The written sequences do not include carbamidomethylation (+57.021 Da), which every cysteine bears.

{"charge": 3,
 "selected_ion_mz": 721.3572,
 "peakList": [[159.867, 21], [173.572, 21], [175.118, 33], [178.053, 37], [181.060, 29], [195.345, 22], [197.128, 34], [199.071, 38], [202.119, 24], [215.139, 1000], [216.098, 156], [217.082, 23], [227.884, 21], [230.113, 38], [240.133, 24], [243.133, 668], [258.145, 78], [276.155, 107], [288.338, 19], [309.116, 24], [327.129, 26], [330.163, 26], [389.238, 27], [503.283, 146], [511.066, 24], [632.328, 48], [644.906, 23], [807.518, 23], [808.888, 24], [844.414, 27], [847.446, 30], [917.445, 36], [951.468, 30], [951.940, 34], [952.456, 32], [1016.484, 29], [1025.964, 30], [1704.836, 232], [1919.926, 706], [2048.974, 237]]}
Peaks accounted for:
199.07,internal-ES-H2O
202.12,internal-QT-CO
215.14,a2+
216.10,internal-SQ
217.08,internal-ES
230.11,internal-QT
243.13,b2+
258.15,y2-H2O+
276.16,y2+
330.16,b3+
389.24,y3+
503.28,y4+
632.33,y5+
844.41,y14-NH3++
847.45,y7+
951.47,y16-H2O++
951.94,y16-NH3++
1016.48,y17-NH3++
1704.84,y14+
1919.93,y16+
2048.97,y17+
Potential peptides:
* IESQTQEEVRDSKENIEK (secure, 99%)
PTMs: none
Elemental formula: C88H148N26O37
Theoretical neutral mass: 2161.0499 Da
Precursor mass error: -0.0 ppm
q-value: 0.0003
Protein: Secretogranin-2 (SCG2, P13521)
Protein positions: 257-274
Taxon: Homo sapiens
Neutral mass: 2161.050 Da

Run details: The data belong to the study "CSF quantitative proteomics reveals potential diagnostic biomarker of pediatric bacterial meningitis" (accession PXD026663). Sample source (organism): Homo sapiens. Sample details: material: cerebrospinal fluid. The digestion used trypsin. Which instrument? Q Exactive. Where isotope peaks gave a fragment's charge, it was converted to its singly charged m/z.